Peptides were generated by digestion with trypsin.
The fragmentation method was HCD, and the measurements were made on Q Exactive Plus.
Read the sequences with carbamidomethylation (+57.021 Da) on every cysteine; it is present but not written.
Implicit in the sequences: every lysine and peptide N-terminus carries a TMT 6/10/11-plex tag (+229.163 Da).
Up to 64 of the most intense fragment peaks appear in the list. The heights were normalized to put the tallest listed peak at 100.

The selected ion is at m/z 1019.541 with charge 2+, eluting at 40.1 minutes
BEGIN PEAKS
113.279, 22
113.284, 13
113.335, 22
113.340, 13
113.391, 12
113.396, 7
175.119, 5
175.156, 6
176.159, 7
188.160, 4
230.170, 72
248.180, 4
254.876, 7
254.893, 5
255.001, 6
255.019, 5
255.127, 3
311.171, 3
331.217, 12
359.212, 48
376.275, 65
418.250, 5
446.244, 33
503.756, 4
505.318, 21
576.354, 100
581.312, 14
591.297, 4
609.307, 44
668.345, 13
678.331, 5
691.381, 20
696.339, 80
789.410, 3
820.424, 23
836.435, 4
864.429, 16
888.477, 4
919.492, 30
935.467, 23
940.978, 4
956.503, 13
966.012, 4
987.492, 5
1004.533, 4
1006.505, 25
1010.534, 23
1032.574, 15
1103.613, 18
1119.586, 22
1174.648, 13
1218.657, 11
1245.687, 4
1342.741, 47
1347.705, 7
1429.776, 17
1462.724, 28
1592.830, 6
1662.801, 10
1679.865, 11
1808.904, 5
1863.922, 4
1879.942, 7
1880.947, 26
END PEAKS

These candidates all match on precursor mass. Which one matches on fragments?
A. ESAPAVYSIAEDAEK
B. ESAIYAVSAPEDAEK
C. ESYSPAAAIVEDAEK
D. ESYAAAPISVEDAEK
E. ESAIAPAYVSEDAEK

The peptide is ESYSPAAAIVEDAEK (C). Ion matches (b and y): 14 for A, 13 for B, 26 for C, 18 for D and 14 for E.

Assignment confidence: 99%
Assigned peaks: 230.170: tag ion, 311.171: int PAAA, 331.217: a1, 359.212: b1, 376.275: y1, 418.250: a2, 446.244: b2, 505.318: y2, 576.354: y3, 581.312: a3, 591.297: b3-H2O, 609.307: b3, 668.345: a4, 678.331: b4-H2O, 691.381: y4, 696.339: b4, 820.424: y5, 836.435: a6, 864.429: b6, 919.492: y6, 935.467: b7, 1006.505: b8, 1010.534: p-H2O^2, 1032.574: y7, 1103.613: y8, 1119.586: b9, 1174.648: y9, 1218.657: b10, 1245.687: y10, 1342.741: y11, 1347.705: b11, 1429.776: y12, 1462.724: b12, 1592.830: y13, 1662.801: b14, 1679.865: y14